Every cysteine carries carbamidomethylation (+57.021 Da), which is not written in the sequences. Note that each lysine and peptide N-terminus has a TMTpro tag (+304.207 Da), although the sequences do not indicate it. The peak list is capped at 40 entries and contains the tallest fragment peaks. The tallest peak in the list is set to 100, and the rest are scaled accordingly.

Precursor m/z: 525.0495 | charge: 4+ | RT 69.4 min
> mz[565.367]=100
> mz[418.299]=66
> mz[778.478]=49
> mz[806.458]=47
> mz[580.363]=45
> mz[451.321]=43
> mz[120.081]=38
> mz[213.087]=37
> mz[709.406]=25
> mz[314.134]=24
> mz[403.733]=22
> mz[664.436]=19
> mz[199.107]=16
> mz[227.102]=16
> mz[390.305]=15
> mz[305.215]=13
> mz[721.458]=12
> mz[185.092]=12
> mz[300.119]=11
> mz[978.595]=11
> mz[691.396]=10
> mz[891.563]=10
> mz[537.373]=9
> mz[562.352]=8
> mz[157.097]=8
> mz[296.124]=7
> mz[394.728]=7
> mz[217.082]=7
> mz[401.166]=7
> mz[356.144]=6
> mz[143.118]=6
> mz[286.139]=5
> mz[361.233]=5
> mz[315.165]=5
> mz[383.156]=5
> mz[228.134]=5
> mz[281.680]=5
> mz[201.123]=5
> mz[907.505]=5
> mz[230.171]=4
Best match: IFVGGLSPDTPEEK
Certainty: firm, 99%
PTMs: only the fixed ones; Explained intensity: 96%; Cleavages seen: 12 of 13; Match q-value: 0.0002; From protein: Heterogeneous nuclear ribonucleoprotein D0 (HNRNPD, Q14103); Species: Homo sapiens; Precursor neutral mass: 2096.169 Da; Order not fixed by the main ion series: P8-D9
Fragment ions:
565.367 b2
418.299 b1
778.478 b5
806.458 y4
580.363 y2
451.321 y1
120.081 imm(F)
213.087 internal-PD
709.406 y3
314.134 internal-PDT
403.733 y4(2+)
664.436 b3
199.107 internal-TP
227.102 internal-PE
390.305 a1
305.215 cleaved tag
721.458 b4
185.092 internal-SP
300.119 internal-SPD
978.595 b7
691.396 y3-18
891.563 b6
537.373 a2
562.352 y2-18
157.097 internal-VG
296.124 internal-PDT-18
394.728 y4-18(2+)
217.082 internal-DT
401.166 internal-SPDT
356.144 internal-PEE
315.165 internal-GGLS
228.134 internal-GGL
281.680 y2-18(2+)
201.123 internal-LS
907.505 y5

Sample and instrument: Sample organism: Homo sapiens. Recorded for this sample: material: cells. enzyme=trypsin. Precursor fragmentation: HCD.